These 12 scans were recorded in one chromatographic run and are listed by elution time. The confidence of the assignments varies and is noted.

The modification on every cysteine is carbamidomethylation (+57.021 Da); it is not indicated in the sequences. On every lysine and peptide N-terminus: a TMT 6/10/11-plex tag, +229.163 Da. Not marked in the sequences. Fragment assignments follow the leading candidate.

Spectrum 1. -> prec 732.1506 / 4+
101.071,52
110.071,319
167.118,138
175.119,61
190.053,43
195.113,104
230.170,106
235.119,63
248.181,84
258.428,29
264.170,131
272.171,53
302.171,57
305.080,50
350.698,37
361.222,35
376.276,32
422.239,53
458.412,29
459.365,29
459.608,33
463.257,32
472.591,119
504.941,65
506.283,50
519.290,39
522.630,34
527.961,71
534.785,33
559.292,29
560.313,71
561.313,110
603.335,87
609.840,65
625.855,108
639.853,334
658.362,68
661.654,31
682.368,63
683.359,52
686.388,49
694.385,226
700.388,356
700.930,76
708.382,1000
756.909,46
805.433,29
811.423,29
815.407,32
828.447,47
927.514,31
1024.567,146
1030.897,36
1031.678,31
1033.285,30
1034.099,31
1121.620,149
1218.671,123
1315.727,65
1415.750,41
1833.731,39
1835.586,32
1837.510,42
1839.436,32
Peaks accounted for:
* 708.382 = b11++
* 700.388 = y6
* 639.853 = b10++
* 110.071 = H immonium
* 1121.620 = y10
* 1024.567 = y9
* 167.118 = int(PP-CO)
* 1218.671 = y11
* 472.591 = b11+++
* 561.313 = y10++
* 230.170 = intact tag
* 195.113 = int(PP)
* 603.335 = y5
* 658.362 = y12++
* 504.941 = b12+++
* 1315.727 = y12
* 609.840 = y11++
* 235.119 = int(HP)
* 175.119 = y1
* 302.171 = y5++
* 422.239 = int(PPVQ)
* 272.171 = y2
* 683.359 = y6-NH3
* 101.071 = Q immonium
* 506.283 = y4
* 828.447 = y7
* 756.909 = b12++
* 1415.750 = b11
* 519.290 = int(PPPVQ)
* 350.698 = y6++
* 534.785 = b8++
* 815.407 = b6
* 927.514 = y8
* 559.292 = b3
* 811.423 = y7-NH3
* 805.433 = b13++
Top candidate: AEEQGAPRPLHPPPPPPVQPPPHPR at M+1
Posterior probability: 0.99

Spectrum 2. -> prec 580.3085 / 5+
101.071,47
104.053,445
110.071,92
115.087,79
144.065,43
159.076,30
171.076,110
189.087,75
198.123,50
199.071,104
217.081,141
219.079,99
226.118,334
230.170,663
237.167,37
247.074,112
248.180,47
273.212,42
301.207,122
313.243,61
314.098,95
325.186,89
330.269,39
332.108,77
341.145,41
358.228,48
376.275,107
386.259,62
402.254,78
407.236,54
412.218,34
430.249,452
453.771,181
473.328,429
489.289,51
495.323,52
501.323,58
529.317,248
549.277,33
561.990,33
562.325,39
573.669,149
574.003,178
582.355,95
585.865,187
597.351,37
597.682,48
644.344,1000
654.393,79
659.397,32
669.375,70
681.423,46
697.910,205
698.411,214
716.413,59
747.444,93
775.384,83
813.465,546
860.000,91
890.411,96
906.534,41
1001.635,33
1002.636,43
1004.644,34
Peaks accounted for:
* 644.344 = b4
* 230.170 = intact tag
* 813.465 = y6
* 430.249 = b2
* 104.053 = M immonium
* 473.328 = y2
* 226.118 = int(PQ)
* 529.317 = b3
* 698.411 = y9++ isotope
* 697.910 = y9++
* 585.865 = y7++
* 574.003 = y12+++ isotope
* 573.669 = y12+++
* 217.081 = int(DT)
* 301.207 = b1
* 247.074 = int(DM)
* 376.275 = y1
* 199.071 = int(DT-H2O)
* 219.079 = int(DM-CO)
* 890.411 = b6
* 314.098 = int(DTD-H2O)
* 582.355 = int(SHK)
* 747.444 = y10++
* 110.071 = H immonium
* 860.000 = y12++
* 325.186 = int(PQV)
* 775.384 = b5
* 654.393 = y8++
* 402.254 = a2
* 332.108 = int(DTD)
* 189.087 = int(DT-CO)
* 669.375 = y15+++
* 716.413 = y5
* 501.323 = a3
* 407.236 = y6++
* 495.323 = int(HK)
* 198.123 = int(PQ-CO)
* 597.682 = y13+++ isotope
* 101.071 = Q immonium
* 681.423 = int(VSHK)
* 273.212 = a1
* 341.145 = int(PGGE)
* 906.534 = int(PQVSHK)
* 597.351 = y13+++
* 237.167 = y2++
* 412.218 = int(PQVS)
* 549.277 = int(PQVSH)
* 659.397 = y4
Top candidate: AEVDMDTDAPQVSHKPGGEPK at M+2
Posterior probability: 0.99

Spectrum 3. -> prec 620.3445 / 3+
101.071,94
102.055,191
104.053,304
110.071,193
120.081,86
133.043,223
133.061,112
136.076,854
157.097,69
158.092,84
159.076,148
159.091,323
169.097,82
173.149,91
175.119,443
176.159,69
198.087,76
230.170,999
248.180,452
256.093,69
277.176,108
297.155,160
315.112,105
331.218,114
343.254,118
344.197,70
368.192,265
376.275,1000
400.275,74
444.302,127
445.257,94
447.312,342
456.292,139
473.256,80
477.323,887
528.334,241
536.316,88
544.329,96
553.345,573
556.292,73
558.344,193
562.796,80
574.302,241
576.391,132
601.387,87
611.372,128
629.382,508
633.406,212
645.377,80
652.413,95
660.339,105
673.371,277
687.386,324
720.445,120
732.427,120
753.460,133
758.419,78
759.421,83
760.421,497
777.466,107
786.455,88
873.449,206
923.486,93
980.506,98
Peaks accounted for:
* 376.275 = y1
* 230.170 = intact tag
* 477.323 = y2
* 136.076 = Y immonium
* 629.382 = b4
* 760.421 = b5
* 104.053 = M immonium
* 528.334 = b3
* 576.391 = y3
* 611.372 = b4-H2O
* 732.427 = a5
* 720.445 = y5
* 343.254 = b1
* 777.466 = y6
* 980.506 = b7
* 101.071 = Q immonium
* 923.486 = b6
* 601.387 = a4
* 400.275 = b2
Top candidate: IGQTMYGTGSGVTK at M+1
Posterior probability: 0.99

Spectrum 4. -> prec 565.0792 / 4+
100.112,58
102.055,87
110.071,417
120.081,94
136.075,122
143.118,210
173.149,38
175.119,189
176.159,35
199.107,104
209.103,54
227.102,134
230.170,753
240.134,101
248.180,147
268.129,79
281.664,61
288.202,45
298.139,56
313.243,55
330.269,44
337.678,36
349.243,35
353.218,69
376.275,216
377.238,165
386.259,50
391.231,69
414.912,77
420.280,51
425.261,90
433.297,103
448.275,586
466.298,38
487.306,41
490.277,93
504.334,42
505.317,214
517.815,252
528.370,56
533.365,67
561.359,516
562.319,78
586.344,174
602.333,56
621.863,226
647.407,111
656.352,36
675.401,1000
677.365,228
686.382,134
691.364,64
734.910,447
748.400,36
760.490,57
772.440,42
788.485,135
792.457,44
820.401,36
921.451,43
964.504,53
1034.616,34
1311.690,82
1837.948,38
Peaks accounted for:
* 675.401 = b4
* 230.170 = intact tag
* 448.275 = b2
* 561.359 = b3
* 734.910 = y9++
* 110.071 = H immonium
* 517.815 = y5++
* 677.365 = y4
* 621.863 = y7++
* 376.275 = y1
* 505.317 = y2
* 586.344 = y6++
* 377.238 = b1
* 788.485 = b5
* 686.382 = y8++
* 227.102 = int(PE)
* 647.407 = a4
* 199.107 = int(PE-CO)
* 120.081 = F immonium
* 490.277 = y9+++
* 102.055 = E immonium
* 414.912 = y7+++
* 391.231 = y6+++
* 533.365 = a3
* 760.490 = a5
* 298.139 = int(PEA)
* 602.333 = y3-H2O
* 209.103 = int(AH)
* 420.280 = a2
* 792.457 = int(PEAHK)
* 487.306 = y2-H2O
* 349.243 = a1
* 1034.616 = y5
Top candidate: FAINIPEAHKGDEK at M+1
Posterior probability: 0.99

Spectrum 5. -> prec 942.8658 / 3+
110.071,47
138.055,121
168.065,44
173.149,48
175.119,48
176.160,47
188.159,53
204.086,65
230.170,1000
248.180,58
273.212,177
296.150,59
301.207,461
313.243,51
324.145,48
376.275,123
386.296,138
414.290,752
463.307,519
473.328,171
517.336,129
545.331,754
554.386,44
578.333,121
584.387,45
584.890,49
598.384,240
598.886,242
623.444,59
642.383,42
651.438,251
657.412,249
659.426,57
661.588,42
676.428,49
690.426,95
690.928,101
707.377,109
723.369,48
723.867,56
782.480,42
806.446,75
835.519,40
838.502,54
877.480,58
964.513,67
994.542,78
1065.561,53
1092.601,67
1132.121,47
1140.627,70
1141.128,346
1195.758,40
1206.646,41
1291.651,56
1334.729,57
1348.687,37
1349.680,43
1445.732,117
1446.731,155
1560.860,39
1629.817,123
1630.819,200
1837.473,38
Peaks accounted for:
* 230.170 = intact tag
* 545.331 = b3
* 414.290 = b2
* 463.307 = y2
* 301.207 = b1
* 1141.128 = y18++ isotope
* 651.438 = int(PPVK)
* 598.886 = b7++ isotope
* 598.384 = b7++
* 1630.819 = y14 isotope
* 273.212 = a1
* 1446.731 = y12 isotope
* 386.296 = a2
* 517.336 = a3
* 376.275 = y1
* 1629.817 = y14
* 578.333 = y3
* 1445.732 = y12
* 707.377 = y4
* 690.928 = b9++ isotope
* 690.426 = b9++
* 806.446 = y5
* 1140.627 = y18++
* 964.513 = y7
* 877.480 = y6
* 1291.651 = y10
* 723.867 = y12++ isotope
* 838.502 = b6
* 1065.561 = y8
* 723.369 = y12++
* 1132.121 = y18-NH3++
* 554.386 = int(PVK)
* 1349.680 = y11 isotope
* 642.383 = b4
* 835.519 = int(PPVKPS)
* 1195.758 = b7
* 1348.687 = y11
Top candidate: ALMPPVKPSPGPETSAVEDSK at M+2
Posterior probability: 0.99

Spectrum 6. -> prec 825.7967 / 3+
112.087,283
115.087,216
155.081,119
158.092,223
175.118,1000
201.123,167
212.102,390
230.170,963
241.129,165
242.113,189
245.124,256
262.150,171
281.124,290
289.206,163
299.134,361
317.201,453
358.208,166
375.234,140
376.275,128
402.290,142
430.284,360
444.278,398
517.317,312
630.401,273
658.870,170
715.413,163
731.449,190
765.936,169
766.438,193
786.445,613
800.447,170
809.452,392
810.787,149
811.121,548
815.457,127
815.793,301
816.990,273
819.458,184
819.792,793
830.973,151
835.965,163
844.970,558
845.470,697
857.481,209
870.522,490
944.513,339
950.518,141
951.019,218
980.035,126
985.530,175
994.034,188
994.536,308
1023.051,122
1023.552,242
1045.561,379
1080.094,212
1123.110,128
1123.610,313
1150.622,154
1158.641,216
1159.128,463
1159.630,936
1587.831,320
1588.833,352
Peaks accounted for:
* 175.118 = y1
* 230.170 = intact tag
* 819.792 = precursor-NH3+++
* 845.470 = b15++ isotope
* 786.445 = y7
* 844.970 = b15++
* 870.522 = b6-NH3
* 317.201 = b1
* 444.278 = b6++
* 809.452 = b14++
* 212.102 = int(PN)
* 1045.561 = y10
* 299.134 = int(PNS)
* 430.284 = b2
* 1588.833 = y16 isotope
* 944.513 = y9
* 1587.831 = y16
* 517.317 = b3
* 994.536 = b18++ isotope
* 281.124 = int(PNS-H2O)
* 112.087 = R-NH3 immonium
* 630.401 = b4
* 245.124 = y2-NH3
* 1023.552 = y20++ isotope
* 158.092 = y1-NH3
* 951.019 = b17++ isotope
* 1158.641 = y11
* 857.481 = y8
* 766.438 = b13++ isotope
* 731.449 = b5
* 242.113 = int(PGS)
* 994.034 = b18++
* 819.458 = precursor-H2O+++
* 985.530 = b18-NH3++
* 262.150 = y2
* 658.870 = b11++
* 800.447 = b14-H2O++
* 765.936 = b13++
* 201.123 = int(IS)
* 358.208 = y3-NH3
* 835.965 = b15-H2O++
* 715.413 = b12++
* 289.206 = a1
* 402.290 = a2
* 950.518 = b17++
* 375.234 = y3
* 1023.051 = y20++
* 155.081 = int(PG)
Top candidate: SISLTRPGSSTLTSAPNSILSR at M+1
Posterior probability: 0.99

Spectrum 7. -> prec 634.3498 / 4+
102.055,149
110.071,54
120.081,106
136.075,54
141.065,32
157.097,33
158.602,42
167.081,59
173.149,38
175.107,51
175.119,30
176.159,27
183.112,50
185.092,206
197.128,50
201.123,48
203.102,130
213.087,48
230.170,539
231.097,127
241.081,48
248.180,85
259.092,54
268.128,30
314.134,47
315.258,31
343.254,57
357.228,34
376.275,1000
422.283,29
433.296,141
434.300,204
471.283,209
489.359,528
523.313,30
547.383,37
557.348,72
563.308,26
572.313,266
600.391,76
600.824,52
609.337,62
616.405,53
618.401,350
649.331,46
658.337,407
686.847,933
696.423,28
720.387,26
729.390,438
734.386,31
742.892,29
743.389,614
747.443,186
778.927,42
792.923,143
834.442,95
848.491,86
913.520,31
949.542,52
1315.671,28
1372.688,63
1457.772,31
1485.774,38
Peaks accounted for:
* 376.275 = y1
* 686.847 = b11++
* 743.389 = b12++
* 230.170 = intact tag
* 489.359 = y2
* 658.337 = b10++
* 618.401 = y3
* 572.313 = b8++
* 471.283 = b6++
* 185.092 = int(TT-H2O)
* 747.443 = y4
* 102.055 = E immonium
* 792.923 = b13++
* 203.102 = int(TT)
* 231.097 = int(TE)
* 834.442 = b14-H2O++
* 848.491 = y5
* 600.391 = y3-H2O
* 557.348 = b3
* 1372.688 = b11
* 343.254 = b1
* 259.092 = int(EE)
* 600.824 = b9++
* 949.542 = y6
* 175.107 = int(TT-CO)
* 183.112 = int(VT-H2O)
* 201.123 = int(VT)
* 241.081 = int(EE-H2O)
* 213.087 = int(TE-H2O)
* 649.331 = b10-H2O++
* 1485.774 = b12
* 357.228 = b4++
* 315.258 = a1
* 1457.772 = a12
* 734.386 = b12-H2O++
* 696.423 = b4-NH3
* 1315.671 = b10
* 563.308 = b8-H2O++
Top candidate: IVDRIDSDGDGLVTTEELK at M+1
Posterior probability: 0.99

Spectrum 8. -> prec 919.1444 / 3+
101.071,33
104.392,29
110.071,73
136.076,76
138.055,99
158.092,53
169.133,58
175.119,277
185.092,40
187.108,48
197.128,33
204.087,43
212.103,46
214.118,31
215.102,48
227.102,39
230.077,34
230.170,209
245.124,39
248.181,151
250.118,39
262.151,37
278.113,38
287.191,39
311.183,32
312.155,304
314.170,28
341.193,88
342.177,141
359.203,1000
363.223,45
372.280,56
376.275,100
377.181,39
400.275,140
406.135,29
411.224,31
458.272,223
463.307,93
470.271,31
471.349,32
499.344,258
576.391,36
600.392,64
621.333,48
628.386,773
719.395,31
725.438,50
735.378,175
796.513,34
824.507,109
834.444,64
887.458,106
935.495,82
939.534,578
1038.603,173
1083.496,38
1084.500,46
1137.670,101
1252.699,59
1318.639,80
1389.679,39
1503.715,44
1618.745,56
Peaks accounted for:
* 359.203 = y3
* 628.386 = b4
* 939.534 = b7
* 312.155 = int(PVD)
* 175.119 = y1
* 499.344 = b3
* 458.272 = y4
* 230.170 = intact tag
* 735.378 = y6
* 1038.603 = b8
* 342.177 = y3-NH3
* 400.275 = b2
* 824.507 = b6
* 1137.670 = b9
* 341.193 = y3-H2O
* 935.495 = y8
* 1318.639 = y12
* 136.076 = Y immonium
* 834.444 = y7
* 600.392 = a4
* 1252.699 = b10
* 169.133 = int(PV-CO)
* 372.280 = a2
* 1618.745 = y15
* 158.092 = y1-NH3
* 725.438 = b5
* 187.108 = int(VD-CO)
* 621.333 = y5
* 215.102 = int(VD)
* 1503.715 = y14
* 185.092 = int(PS)
* 227.102 = int(EP)
* 377.181 = int(VNY)
* 287.191 = b1
* 250.118 = int(NY-CO)
* 1389.679 = y13
* 245.124 = y2-NH3
* 278.113 = int(NY)
* 262.151 = y2
* 796.513 = a6
* 230.077 = int(DN)
* 101.071 = Q immonium
* 197.128 = int(PV)
* 471.349 = a3
* 214.118 = int(VN)
* 411.224 = int(PVDV)
* 314.170 = int(VDV)
Top candidate: GLVEPVDVVDNAD[Dehydrated]GTQTVNYVPSR
Posterior probability: 0.70
Runners-up: GLVEPVDVVDNADGT[Dehydrated]QTVNYVPSR - 0.15; something unlisted - 0.15
Localization is not certain.

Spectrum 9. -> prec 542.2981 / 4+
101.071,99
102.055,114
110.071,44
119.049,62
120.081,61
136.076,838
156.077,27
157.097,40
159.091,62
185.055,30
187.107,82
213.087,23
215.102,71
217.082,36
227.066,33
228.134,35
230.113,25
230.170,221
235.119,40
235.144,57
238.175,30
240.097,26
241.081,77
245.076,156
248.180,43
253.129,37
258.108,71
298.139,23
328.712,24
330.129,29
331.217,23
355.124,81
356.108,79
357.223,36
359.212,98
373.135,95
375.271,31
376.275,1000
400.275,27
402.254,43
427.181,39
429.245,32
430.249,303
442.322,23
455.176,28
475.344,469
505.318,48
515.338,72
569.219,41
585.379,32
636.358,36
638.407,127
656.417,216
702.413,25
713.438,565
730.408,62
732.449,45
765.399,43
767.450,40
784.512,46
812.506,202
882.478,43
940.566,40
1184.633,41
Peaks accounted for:
* 376.275 = y1
* 136.076 = Y immonium
* 713.438 = b5
* 475.344 = y2
* 430.249 = b2
* 230.170 = intact tag
* 656.417 = b4
* 812.506 = b6
* 245.076 = int(ED)
* 638.407 = y3
* 102.055 = E immonium
* 101.071 = Q immonium
* 359.212 = b1
* 373.135 = int(QED)
* 187.107 = int(DV-CO)
* 355.124 = int(QED-H2O)
* 515.338 = a3
* 258.108 = int(QE)
* 215.102 = int(DV)
* 784.512 = a6
* 402.254 = a2
* 882.478 = y5
* 1184.633 = b9
* 767.450 = y4
* 157.097 = int(GV)
* 940.566 = b7
* 217.082 = int(ED-CO)
* 228.134 = int(VQ)
* 227.066 = int(ED-H2O)
* 238.175 = y2++
* 330.129 = int(DVD)
* 240.097 = int(QE-H2O)
* 230.113 = int(QE-CO)
* 331.217 = a1
Top candidate: EALLGVQEDVDEYVK at M+1
Posterior probability: 0.99

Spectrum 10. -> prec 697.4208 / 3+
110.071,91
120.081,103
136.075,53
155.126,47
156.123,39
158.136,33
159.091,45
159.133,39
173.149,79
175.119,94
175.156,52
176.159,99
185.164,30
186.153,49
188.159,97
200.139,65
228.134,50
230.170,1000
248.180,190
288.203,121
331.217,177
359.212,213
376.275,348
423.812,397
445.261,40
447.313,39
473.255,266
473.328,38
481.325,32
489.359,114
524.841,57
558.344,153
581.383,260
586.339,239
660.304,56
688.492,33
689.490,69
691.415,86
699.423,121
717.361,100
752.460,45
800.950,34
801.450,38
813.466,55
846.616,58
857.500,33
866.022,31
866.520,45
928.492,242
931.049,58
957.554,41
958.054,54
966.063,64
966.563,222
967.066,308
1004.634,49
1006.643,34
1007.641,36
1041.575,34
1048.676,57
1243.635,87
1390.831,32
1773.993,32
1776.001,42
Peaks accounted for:
* 230.170 = intact tag
* 423.812 = y3++
* 376.275 = y1
* 473.255 = b2
* 581.383 = y6++
* 928.492 = b6
* 586.339 = b3
* 359.212 = b1
* 331.217 = a1
* 558.344 = a3
* 699.423 = b4
* 489.359 = y2
* 1243.635 = b9
* 691.415 = precursor-NH3+++
* 200.139 = int(NI-CO)
* 846.616 = y3
* 524.841 = y5++
* 1048.676 = y5
* 813.466 = b5
* 228.134 = int(NI)
* 752.460 = y9++
* 866.520 = y11++ isotope
* 445.261 = a2
* 801.450 = b10++ isotope
* 1041.575 = b7
* 800.950 = b10++
* 857.500 = b11++
* 1390.831 = y8
* 481.325 = y4++
* 866.022 = y11++
Top candidate: ENIINDLSDKLK at M+1
Posterior probability: 0.99

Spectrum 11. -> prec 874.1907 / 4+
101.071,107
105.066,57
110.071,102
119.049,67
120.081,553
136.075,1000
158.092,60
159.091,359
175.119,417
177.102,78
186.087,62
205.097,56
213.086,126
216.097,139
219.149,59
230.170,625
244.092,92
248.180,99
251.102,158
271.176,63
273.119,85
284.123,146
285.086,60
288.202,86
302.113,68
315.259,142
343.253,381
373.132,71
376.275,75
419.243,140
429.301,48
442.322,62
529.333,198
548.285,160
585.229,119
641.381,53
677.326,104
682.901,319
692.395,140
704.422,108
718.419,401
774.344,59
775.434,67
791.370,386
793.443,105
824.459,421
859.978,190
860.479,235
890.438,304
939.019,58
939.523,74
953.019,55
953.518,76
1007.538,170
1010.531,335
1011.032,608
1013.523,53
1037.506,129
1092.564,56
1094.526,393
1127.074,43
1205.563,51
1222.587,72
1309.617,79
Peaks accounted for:
* 136.075 = Y immonium
* 230.170 = intact tag
* 1011.032 = b13++ isotope
* 120.081 = F immonium
* 824.459 = b10++
* 175.119 = y1
* 718.419 = b8++
* 1094.526 = y9
* 791.370 = y6
* 343.253 = b1
* 159.091 = W immonium
* 1010.531 = b13++
* 682.901 = b7++
* 890.438 = y7
* 860.479 = b11++ isotope
* 529.333 = b2
* 859.978 = b11++
* 1007.538 = b6
* 548.285 = y4
* 251.102 = int(YS)
* 284.123 = int(APD)
* 315.259 = a1
* 692.395 = b3
* 419.243 = y3
* 216.097 = int(SQ)
* 1037.506 = y8
* 213.086 = int(PD)
* 585.229 = int(PDAWD)
* 101.071 = Q immonium
* 793.443 = b4
* 677.326 = y5
* 244.092 = int(NE)
* 288.202 = y2
* 273.119 = int(SQG)
* 1309.617 = y11
* 177.102 = int(GF-CO)
* 953.518 = b12++ isotope
* 1222.587 = y10
* 373.132 = int(NEE)
* 302.113 = int(WD)
* 775.434 = b4-H2O
* 271.176 = y2-NH3
* 186.087 = int(QG)
* 158.092 = y1-NH3
* 774.344 = y6-NH3
* 205.097 = int(GF)
* 953.019 = b12++
* 641.381 = int(DKAP)
* 1205.563 = y10-NH3
* 429.301 = int(KA)
* 1127.074 = b15-NH3++
Top candidate: LWYTVDKAPDAWDYSQGFVNEEMIR at M+2
Posterior probability: 0.99

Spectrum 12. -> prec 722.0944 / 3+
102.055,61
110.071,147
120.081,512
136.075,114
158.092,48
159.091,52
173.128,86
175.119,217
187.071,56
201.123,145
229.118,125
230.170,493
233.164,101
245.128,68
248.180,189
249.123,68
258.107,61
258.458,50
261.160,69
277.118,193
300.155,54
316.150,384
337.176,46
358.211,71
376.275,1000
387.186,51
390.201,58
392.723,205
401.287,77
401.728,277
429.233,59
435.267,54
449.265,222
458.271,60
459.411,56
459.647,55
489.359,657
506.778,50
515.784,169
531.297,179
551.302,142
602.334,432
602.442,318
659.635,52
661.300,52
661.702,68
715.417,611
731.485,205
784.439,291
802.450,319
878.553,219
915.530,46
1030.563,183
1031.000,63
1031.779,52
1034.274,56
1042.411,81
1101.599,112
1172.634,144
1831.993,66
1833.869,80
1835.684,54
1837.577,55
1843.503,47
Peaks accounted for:
* 376.275 = y1
* 489.359 = y2
* 715.417 = b5
* 120.081 = F immonium
* 230.170 = intact tag
* 602.334 = b4
* 316.150 = int(SLD)
* 802.450 = b6
* 602.442 = y3
* 784.439 = b6-H2O
* 878.553 = y5
* 731.485 = y4
* 277.118 = int(FE)
* 1030.563 = b8
* 531.297 = b3
* 201.123 = int(LS)
* 1172.634 = b10
* 229.118 = int(LD)
* 1101.599 = b9
* 233.164 = int(LF-CO)
* 173.128 = int(LS-CO)
* 261.160 = int(LF)
* 249.123 = int(FE-CO)
* 258.107 = int(DAA)
* 102.055 = E immonium
* 429.233 = int(LSLD)
* 390.201 = int(LFE)
* 187.071 = int(DA)
* 300.155 = int(LDA)
* 387.186 = int(SLDA)
* 915.530 = b7
Top candidate: TAEALSLDAALFELIK at M+1
Posterior probability: 0.99

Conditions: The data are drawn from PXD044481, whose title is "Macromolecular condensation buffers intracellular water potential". In terms of species, the sample is from Mus musculus. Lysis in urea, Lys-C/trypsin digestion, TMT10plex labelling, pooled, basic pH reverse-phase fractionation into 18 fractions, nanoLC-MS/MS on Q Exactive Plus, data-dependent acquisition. Sample conditions: material: primary lung fibroblasts; tmt channels: control, hypoosmotic, hyperosmotic, low temperature, high temperature (duplicates) mixed in one run. The peptides result from digestion with trypsin. The fragments were produced by HCD.